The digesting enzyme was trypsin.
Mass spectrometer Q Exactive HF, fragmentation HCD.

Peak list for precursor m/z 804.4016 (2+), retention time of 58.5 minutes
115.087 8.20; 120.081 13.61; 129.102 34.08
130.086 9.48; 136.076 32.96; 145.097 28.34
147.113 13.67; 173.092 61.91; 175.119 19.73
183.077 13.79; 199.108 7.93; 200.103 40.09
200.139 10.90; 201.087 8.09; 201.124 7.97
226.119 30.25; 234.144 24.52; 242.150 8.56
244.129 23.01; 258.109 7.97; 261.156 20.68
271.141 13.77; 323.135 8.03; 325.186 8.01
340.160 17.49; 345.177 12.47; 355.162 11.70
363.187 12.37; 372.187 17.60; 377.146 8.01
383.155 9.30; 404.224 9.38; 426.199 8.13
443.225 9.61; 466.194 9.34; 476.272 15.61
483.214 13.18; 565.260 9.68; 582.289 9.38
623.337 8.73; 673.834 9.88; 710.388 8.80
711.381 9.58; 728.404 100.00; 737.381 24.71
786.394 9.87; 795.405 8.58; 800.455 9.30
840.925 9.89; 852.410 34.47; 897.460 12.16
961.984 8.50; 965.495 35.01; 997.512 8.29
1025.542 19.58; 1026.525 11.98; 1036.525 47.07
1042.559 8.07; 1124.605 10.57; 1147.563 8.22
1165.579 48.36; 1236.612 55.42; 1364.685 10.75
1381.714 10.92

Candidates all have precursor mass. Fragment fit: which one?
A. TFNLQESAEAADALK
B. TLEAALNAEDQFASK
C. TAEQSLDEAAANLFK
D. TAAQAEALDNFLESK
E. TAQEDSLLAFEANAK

D, that is, TAAQAEALDNFLESK.

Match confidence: near certain
Labelled peaks: [(147.11, "y_1"), (234.14, "y_2"), (363.19, "y_3"), (476.27, "y_4"), (623.34, "y_5"), (737.38, "y_6"), (852.41, "y_7"), (965.50, "y_8"), (1036.53, "y_9"), (1165.58, "y_10"), (1236.61, "y_11"), (173.09, "b_2"), (244.13, "b_3"), (372.19, "b_4"), (443.23, "b_5"), (129.10, "y_1-H2O"), (130.09, "y_1-NH3"), (345.18, "y_3-H2O"), (1147.56, "y_10-H2O"), (673.83, "y_12-H2O^2"), (226.12, "b_3-H2O"), (355.16, "b_4-NH3"), (426.20, "b_5-NH3"), (145.10, "a_2"), (183.08, "internal AE-H2O"), (200.10, "internal AQ"), (201.09, "internal AE"), (271.14, "internal AAQ"), (377.15, "internal DNF"), (120.08, "F immonium")]